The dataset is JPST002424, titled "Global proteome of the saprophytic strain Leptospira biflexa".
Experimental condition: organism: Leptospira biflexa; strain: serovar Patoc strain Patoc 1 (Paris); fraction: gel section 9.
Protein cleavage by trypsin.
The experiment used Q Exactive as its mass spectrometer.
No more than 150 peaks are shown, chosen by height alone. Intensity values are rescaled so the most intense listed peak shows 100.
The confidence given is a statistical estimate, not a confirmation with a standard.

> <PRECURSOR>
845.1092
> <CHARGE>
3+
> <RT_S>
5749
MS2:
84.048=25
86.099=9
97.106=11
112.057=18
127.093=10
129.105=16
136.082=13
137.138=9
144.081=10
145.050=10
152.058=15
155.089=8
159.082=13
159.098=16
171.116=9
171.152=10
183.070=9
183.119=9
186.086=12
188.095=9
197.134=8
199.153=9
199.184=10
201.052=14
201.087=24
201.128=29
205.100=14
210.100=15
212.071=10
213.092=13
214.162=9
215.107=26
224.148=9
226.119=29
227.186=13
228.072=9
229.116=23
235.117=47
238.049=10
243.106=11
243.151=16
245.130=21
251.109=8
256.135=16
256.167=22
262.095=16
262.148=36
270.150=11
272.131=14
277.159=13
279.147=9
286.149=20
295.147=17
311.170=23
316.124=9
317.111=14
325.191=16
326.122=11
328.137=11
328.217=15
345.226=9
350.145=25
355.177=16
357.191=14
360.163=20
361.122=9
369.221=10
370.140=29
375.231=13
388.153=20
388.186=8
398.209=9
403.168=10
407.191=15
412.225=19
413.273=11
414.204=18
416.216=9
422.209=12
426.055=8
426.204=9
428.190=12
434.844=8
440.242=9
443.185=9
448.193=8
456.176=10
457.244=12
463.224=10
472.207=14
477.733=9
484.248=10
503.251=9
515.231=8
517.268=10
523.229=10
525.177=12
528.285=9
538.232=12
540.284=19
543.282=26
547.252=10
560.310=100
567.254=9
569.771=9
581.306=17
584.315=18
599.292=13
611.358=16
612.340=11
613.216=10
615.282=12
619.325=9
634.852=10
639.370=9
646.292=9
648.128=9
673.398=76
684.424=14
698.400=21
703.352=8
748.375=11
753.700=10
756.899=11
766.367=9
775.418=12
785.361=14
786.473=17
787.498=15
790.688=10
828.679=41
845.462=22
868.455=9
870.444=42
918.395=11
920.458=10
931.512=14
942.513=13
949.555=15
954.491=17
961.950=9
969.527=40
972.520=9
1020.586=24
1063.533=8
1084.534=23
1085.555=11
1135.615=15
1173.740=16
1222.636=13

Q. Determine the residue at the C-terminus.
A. K, that is, lysine.

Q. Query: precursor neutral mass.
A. 2532.306 Da, the result of (m/z minus 1.00728) times 3.

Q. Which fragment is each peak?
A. 84.048 imm(Q-NH3), 86.099 imm(L/I), 129.105 y1-H2O+, 243.151 y4-H2O++, 256.135 b5-NH3++, 262.148 y2+, 270.150 int PTA, 272.131 int VDG, 286.149 int AVD, 317.111 int GGSD, 350.145 int DAY, 369.221 int PTAV, 375.231 y3+, 398.209 b8-H2O++, 414.204 int GQLD, 463.224 int DAYL, 484.248 int PTAVD, 528.285 b5+, 543.282 y5-NH3+, 560.310 y5+, 581.306 b6-H2O+, 619.325 b13-NH3++, 673.398 y6+, 698.400 b7+, 748.375 b16-H2O++, 786.473 y7+, 870.444 b9+, 931.512 y8-H2O+, 949.555 y8+, 969.527 b10+, 1020.586 y9+, 1084.534 b11+, 1085.555 b11+ isotope, 1135.615 y10+, 1222.636 y11+

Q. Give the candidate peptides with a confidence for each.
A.
1. SNKPTAVDGVDLGGSDAYLLGQLDK 0.99

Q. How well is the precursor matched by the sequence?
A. The theoretical value, m/z 845.0975, yields a relative error of +13.8 ppm.

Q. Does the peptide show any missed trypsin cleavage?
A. No, none.

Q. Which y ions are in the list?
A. y2, y3, y5, y6, y7, y8, y9, y10 and y11.

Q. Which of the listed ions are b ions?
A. b5, b7, b9, b10 and b11.